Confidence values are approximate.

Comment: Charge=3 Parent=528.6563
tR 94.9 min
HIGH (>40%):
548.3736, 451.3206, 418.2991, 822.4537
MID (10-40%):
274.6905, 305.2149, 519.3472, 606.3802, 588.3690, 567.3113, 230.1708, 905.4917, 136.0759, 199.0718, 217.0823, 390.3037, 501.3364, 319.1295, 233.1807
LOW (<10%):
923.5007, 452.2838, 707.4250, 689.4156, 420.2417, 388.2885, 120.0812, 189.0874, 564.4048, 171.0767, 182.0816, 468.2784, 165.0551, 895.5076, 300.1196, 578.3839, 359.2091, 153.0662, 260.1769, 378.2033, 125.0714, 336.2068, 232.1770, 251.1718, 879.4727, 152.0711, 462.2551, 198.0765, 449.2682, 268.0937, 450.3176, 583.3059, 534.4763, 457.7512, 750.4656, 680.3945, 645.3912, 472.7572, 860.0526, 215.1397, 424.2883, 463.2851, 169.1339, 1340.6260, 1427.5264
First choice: [TMTpro]-LTSTDTLPK[TMTpro]
Probability: 99%
Modifications: a TMTpro tag on the N-terminus and a TMTpro tag on K9 | Explained intensity: 72% | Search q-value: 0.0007 | Source protein: Protein 4.1 (Epb41, A6ISR5) | Organism: Rattus norvegicus | Neutral mass: 1582.947 Da | Residues the ladder does not order: none
Peak identities:
451.3206: y1
548.3736: y2
274.6905: y2^2
418.2991: b1
519.3472: b2
606.3802: b3
707.4250: b4
822.4537: b5
923.5007: b6
501.3364: b2-H2O
588.3690: b3-H2O
689.4156: b4-H2O
905.4917: b6-H2O
390.3037: a1
578.3839: a3
895.5076: a6
171.0767: int TS-H2O
189.0874: int TS
199.0718: int TD-H2O
215.1397: int TL
217.0823: int TD
305.2149: intact tag

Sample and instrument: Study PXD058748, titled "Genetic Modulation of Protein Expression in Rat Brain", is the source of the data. This sample is of Rattus norvegicus origin. Sample conditions: material: whole brain. The proteins were cleaved with trypsin. Recorded with HCD fragmentation (instrument: Orbitrap Fusion).